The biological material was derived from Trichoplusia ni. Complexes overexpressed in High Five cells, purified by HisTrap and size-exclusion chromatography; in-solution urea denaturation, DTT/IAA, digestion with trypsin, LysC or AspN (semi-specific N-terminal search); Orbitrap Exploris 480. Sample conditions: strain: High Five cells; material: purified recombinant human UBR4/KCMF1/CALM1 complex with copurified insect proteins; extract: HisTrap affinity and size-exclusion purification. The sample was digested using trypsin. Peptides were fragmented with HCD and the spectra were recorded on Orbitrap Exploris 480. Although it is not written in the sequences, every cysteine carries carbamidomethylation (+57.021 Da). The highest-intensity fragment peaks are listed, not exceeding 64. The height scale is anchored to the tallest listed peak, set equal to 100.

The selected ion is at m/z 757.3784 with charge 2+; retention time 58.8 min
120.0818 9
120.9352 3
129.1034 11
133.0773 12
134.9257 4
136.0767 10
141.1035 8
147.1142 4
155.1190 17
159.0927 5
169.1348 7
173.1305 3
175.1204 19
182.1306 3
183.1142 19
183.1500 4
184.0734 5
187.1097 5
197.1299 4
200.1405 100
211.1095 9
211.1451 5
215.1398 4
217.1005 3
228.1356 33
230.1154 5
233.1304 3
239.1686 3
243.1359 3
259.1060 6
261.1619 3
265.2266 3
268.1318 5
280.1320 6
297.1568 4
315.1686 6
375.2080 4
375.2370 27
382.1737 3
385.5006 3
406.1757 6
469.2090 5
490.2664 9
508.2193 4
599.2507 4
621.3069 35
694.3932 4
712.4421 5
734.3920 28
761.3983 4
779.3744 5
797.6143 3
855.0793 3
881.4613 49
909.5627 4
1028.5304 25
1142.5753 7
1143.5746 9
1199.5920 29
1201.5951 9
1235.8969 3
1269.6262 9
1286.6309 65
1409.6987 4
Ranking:
#1 NLSGNFFIMDSLR - confident
Mods: none
Theoretical neutral mass: 1512.7395 Da
Measured neutral mass: 1512.742 Da
Order taken from the database: N1-L2, S11-L12
Fragment assignments: a(2) (200.1405), y(11) (1286.6309), y(7) (881.4613), y(5) (621.3069), b(2) (228.1356), y(10) (1199.5920), y(6) (734.3920), y(3) (375.2370), y(8) (1028.5304), y(1) (175.1204), y(4) (490.2664), b(2)-NH3 (211.1095), imm F (120.0818), y(9) iso1 (1143.5746), y(9) (1142.5753), internal SGN (259.1060), b(3) (315.1686), internal SGNF (406.1757), b(5)-NH3 (469.2090), b(3)-H2O (297.1568), internal FI (261.1619)